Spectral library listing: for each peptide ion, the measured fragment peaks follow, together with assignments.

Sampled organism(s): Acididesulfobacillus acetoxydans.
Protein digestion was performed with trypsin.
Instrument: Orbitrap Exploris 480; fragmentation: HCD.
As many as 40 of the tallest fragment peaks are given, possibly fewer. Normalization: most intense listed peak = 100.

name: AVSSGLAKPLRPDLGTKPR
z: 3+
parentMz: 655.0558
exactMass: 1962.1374
productMz: [110.07, 129.10, 143.12, 147.11, 171.11, 175.12, 240.14, 258.15, 416.22, 497.28, 540.33, 556.28, 569.34, 592.68, 598.36, 598.80, 619.34, 625.38, 631.38, 634.84, 637.34, 643.38, 646.34, 646.85, 649.05, 671.42, 689.42, 724.94, 781.48, 793.63, 805.42, 810.00, 853.51, 866.38, 870.50, 884.51, 888.03, 888.52, 896.86, 897.03]
ab: [4, 10, 45, 3, 23, 4, 3, 5, 3, 3, 10, 3, 13, 3, 53, 4, 3, 37, 8, 3, 3, 6, 4, 5, 7, 12, 21, 39, 12, 3, 3, 23, 26, 4, 3, 3, 3, 8, 3, 100]
ann: [null, null, "a2", null, "b2", "y1", "b3-H2O", "b3", null, "b6-H2O", "y5-H2O", null, "y16^3+", null, "y17^3+", null, null, "y11^2+", "y18^3+", null, null, null, null, null, "precursor-H2O^3+", "y6", "y12^2+", "y13^2+", "y14^2+", null, null, "y15^2+", "y16^2+", null, null, null, "y17-H2O^2+", "y17-NH3^2+", null, "y17^2+"]
Probability correct: 0.99

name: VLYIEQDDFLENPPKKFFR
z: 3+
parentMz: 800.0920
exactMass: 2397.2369
productMz: [102.06, 120.08, 129.10, 136.08, 175.12, 185.17, 213.16, 249.16, 277.16, 376.23, 488.75, 711.90, 769.42, 826.93, 827.44, 882.45, 890.96, 891.46, 918.45, 919.56, 928.47, 928.82, 940.47, 941.49, 946.48, 955.48, 955.98, 976.50, 991.02, 1012.04, 1012.52, 1017.50, 1033.61, 1034.60, 1093.57, 1094.06, 1162.64, 1169.11, 1169.56, 1186.65]
ab: [13, 14, 25, 76, 21, 89, 79, 57, 30, 37, 26, 14, 23, 22, 25, 24, 30, 40, 17, 65, 15, 15, 18, 18, 35, 77, 100, 26, 21, 42, 63, 27, 30, 17, 49, 74, 22, 15, 19, 26]
ann: ["Imm-E", "Imm-F", null, "Imm-Y", "y1", "a2", "b2", "LY-CO internal", "LY internal", "b3", null, "y11^2+", "y12^2+", "y13^2+", "y13^2+ isotope", "y14-NH3^2+", "y14^2+", "y14^2+ isotope", null, "y7", null, null, null, null, "y15-H2O^2+", "y15^2+", "y15^2+ isotope", null, null, "y16^2+", null, null, "y8", null, "y17^2+", "y17^2+ isotope", "y9", null, null, null]
Probability correct: 0.99

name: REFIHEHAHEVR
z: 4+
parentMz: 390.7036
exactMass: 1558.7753
productMz: [110.07, 120.08, 129.10, 136.08, 175.12, 185.17, 226.16, 267.11, 270.65, 274.19, 286.15, 317.88, 338.84, 372.25, 374.70, 377.20, 403.23, 405.23, 427.77, 430.22, 433.22, 461.24, 475.24, 489.79, 499.26, 507.75, 510.76, 518.31, 521.78, 531.61, 531.95, 540.29, 546.31, 567.31, 611.32, 664.34, 682.32, 699.87, 748.39, 812.41]
ab: [100, 21, 87, 18, 19, 11, 10, 13, 20, 24, 11, 15, 13, 14, 11, 16, 31, 12, 10, 12, 30, 11, 23, 12, 22, 22, 11, 19, 13, 30, 34, 18, 27, 16, 18, 12, 17, 16, 32, 11]
ann: ["Imm-H", "Imm-F", null, null, "y1", null, null, "HE internal", "y4^2+", "y2", "b2", null, "y8^3+", null, "y6^2+", null, "y3", "a3", null, "y7-H2O^2+", "b3", null, "b7^2+", null, null, "y8^2+", "b8^2+", "a4", null, null, null, "y4", "b4", null, null, null, null, null, "y6", "b6"]
Probability correct: 0.99